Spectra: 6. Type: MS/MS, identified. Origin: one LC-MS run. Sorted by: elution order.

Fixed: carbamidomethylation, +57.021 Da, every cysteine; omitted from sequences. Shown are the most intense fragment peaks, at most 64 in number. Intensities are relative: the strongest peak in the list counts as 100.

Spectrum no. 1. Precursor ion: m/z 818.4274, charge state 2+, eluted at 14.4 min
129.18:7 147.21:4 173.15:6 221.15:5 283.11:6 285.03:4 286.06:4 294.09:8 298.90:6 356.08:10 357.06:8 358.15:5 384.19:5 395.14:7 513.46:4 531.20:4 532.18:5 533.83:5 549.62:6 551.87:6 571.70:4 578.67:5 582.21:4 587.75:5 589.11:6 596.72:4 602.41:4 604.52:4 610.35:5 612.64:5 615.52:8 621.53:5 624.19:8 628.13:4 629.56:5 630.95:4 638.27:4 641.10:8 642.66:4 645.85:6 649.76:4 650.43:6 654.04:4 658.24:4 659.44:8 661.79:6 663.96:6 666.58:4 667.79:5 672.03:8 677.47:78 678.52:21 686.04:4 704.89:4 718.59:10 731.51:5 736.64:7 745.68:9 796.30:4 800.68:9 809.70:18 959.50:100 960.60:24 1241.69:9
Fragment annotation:
- y1-H2O+, 129.18
- y1+, 147.21
- a2+, 173.15
- y2+, 294.09
- y3+, 395.14
- y6-H2O+, 659.44
- b14++, 672.03
- y6+, 677.47
- y6+ isotope, 678.52
- y14++, 718.59
- b15++, 745.68
- precursor-H2O++, 809.70
- b10+, 959.50
- b10+ isotope, 960.60
- b13+, 1241.69
Match: SIGSTGGRQDPGKTFK (90%)
Modifications: none | Formula: C69H114N22O24 | Mass error: +1.6 ppm | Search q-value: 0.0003 | Organism: Methylorubrum extorquens

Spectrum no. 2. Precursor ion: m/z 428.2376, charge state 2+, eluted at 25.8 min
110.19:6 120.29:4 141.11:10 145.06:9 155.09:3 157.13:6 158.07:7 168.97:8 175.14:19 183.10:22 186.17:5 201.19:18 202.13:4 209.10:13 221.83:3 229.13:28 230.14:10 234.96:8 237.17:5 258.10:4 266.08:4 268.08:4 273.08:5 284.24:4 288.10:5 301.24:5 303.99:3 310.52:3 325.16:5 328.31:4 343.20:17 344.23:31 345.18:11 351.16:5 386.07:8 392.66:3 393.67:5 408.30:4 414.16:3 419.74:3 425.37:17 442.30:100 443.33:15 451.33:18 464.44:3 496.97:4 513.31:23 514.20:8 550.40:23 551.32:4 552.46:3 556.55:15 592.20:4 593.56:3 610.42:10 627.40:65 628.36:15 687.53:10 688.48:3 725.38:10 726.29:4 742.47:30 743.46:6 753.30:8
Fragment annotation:
- y1-H2O+, 157.13
- y1-NH3+, 158.07
- y1+, 175.14
- a2+, 201.19
- b2+, 229.13
- b3-H2O+, 325.16
- y3-NH3+, 328.31
- b3+, 343.20
- b4+, 414.16
- y4+, 442.30
- y4+ isotope, 443.33
- y5+, 513.31
- y5+ isotope, 514.20
- y6+, 627.40
- y6+ isotope, 628.36
- y7-NH3+, 725.38
- y7-NH3+ isotope, 726.29
- y7+, 742.47
- y7+ isotope, 743.46
Match: LDNAPGLR (99%)
Modifications: none | Formula: C36H62N12O12 | Mass error: -0.4 ppm | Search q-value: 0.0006

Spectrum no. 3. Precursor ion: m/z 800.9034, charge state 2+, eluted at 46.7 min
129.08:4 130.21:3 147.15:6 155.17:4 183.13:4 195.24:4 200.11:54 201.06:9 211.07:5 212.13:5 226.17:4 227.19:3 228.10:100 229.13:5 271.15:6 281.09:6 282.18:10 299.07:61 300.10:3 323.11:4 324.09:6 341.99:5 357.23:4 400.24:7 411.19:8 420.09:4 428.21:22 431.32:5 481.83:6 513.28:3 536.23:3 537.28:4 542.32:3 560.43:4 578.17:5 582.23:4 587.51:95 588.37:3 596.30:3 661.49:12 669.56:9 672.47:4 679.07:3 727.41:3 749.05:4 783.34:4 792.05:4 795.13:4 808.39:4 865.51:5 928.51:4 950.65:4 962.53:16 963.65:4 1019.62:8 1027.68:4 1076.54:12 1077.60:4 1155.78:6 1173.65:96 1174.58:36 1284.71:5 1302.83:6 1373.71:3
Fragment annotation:
- y1-H2O+, 129.08
- y1+, 147.15
- a2+, 200.11
- b2-NH3+, 211.07
- b2+, 228.10
- a3+, 271.15
- b3-NH3+, 282.18
- b3+, 299.07
- y3-NH3+, 357.23
- a4+, 400.24
- b4-NH3+, 411.19
- b4+, 428.21
- y4+, 431.32
- y9++, 481.83
- y5-H2O+, 542.32
- y5+, 560.43
- b6+, 582.23
- y12++, 587.51
- y6+, 661.49
- precursor-H2O++, 792.05
- y7+, 808.39
- y8+, 865.51
- y9+, 962.53
- y9+ isotope, 963.65
- y10+, 1019.62
- y11+, 1076.54
- y11+ isotope, 1077.60
- y12+, 1173.65
- y12+ isotope, 1174.58
- y13-H2O+, 1284.71
- y14+, 1373.71
Match: NLAEPGGPGFTEGQVK (99%)
Modifications: none | Formula: C70H109N19O24 | Mass error: +1.8 ppm | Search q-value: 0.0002

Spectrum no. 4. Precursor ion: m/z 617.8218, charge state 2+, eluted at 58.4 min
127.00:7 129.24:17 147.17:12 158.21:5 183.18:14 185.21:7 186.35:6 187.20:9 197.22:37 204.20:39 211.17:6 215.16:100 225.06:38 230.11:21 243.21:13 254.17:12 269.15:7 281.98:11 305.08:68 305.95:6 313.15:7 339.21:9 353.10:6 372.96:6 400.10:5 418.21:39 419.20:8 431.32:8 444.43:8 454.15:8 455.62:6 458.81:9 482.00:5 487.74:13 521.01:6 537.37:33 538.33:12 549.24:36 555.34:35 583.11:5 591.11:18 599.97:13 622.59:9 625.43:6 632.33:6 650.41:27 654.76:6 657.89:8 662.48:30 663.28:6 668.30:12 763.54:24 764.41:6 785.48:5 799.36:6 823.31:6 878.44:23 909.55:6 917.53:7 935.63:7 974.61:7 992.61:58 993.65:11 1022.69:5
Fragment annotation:
- y1-H2O+, 129.24
- y1+, 147.17
- y2-NH3+, 187.20
- y2+, 204.20
- a2+, 215.16
- b2+, 243.21
- y3+, 305.08
- b4-H2O+, 339.21
- y4+, 418.21
- y4+ isotope, 419.20
- b5-H2O+, 454.15
- y5+, 549.24
- b6-H2O+, 555.34
- y6+, 662.48
- b7-H2O+, 668.30
- y7+, 763.54
- y7+ isotope, 764.41
- b8-H2O+, 799.36
- y8+, 878.44
- y9-H2O+, 917.53
- y9+, 935.63
- y10-H2O+, 974.61
- y10+, 992.61
- y10+ isotope, 993.65
Match: ELGGDTLMLTGK (99%)
Modifications: none | Formula: C52H91N13O19S | Mass error: +1.3 ppm | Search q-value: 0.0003

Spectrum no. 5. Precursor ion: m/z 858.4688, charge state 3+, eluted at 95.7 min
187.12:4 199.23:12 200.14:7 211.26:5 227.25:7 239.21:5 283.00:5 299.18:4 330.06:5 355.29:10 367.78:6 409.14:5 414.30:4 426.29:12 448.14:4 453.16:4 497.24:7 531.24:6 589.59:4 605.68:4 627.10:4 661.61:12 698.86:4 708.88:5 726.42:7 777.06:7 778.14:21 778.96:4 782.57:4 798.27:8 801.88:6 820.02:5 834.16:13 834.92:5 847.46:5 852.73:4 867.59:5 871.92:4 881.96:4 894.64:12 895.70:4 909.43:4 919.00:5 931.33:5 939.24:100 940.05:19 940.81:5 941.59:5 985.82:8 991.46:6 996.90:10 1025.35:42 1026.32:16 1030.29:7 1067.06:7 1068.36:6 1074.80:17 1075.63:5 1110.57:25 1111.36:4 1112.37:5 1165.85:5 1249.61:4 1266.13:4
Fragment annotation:
- a2+, 199.23
- b2+, 227.25
- b3+, 355.29
- b4+, 426.29
- b14++, 726.42
- y14++, 834.16
- y7+, 894.64
- y7+ isotope, 895.70
- y16++, 939.24
- y8-H2O+, 991.46
- y17++, 996.90
- y18++, 1025.35
- y19++, 1074.80
- y20++, 1110.57
Match: LLQAVGDPLLGWTSIDGRPFYVR (90%)
Modifications: none | Formula: C120H185N31O32 | Mass error: +1.7 ppm | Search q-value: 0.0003

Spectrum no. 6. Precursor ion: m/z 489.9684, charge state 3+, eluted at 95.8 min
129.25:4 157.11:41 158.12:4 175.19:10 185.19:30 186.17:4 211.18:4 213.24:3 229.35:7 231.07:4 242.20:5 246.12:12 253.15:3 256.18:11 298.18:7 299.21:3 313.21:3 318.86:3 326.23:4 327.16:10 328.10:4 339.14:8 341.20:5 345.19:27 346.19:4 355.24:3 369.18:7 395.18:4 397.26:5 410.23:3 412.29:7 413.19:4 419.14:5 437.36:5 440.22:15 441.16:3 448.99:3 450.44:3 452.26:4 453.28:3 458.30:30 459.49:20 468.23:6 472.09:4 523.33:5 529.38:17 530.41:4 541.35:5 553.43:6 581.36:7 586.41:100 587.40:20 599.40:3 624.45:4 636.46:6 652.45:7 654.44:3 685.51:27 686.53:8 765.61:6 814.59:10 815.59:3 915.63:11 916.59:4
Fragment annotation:
- a2+ or y1-H2O+, 157.11
- y1+, 175.19
- b2+, 185.19
- y2+, 246.12
- b3+, 298.18
- y3-H2O+, 327.16
- y3+, 345.19
- b4+, 369.18
- b5+, 440.22
- b5+ isotope, 441.16
- y4+ or y9++, 458.30
- y5+, 529.38
- y5+ isotope, 530.41
- b6+, 553.43
- y6+, 586.41
- y6+ isotope, 587.40
- b7+, 654.44
- y7+, 685.51
- y7+ isotope, 686.53
- y8+, 814.59
- y8+ isotope, 815.59
- y9+, 915.63
- y9+ isotope, 916.59
Match: ALIAALTEVGALVAR (99%)
Modifications: none | Formula: C66H118N18O19 | Mass error: +0.9 ppm | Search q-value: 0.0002 | Organism: Methylorubrum extorquens

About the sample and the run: The sample was sourced from Methylorubrum extorquens PA1. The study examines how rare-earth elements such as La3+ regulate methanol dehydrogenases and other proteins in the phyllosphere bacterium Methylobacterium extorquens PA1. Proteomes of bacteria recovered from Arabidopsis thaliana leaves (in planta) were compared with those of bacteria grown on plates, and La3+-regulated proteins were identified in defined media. Digestion: trypsin. Which instrument and fragmentation? Orbitrap Fusion and HCD. Low-resolution MS/MS; allow 0.5 m/z on fragment masses.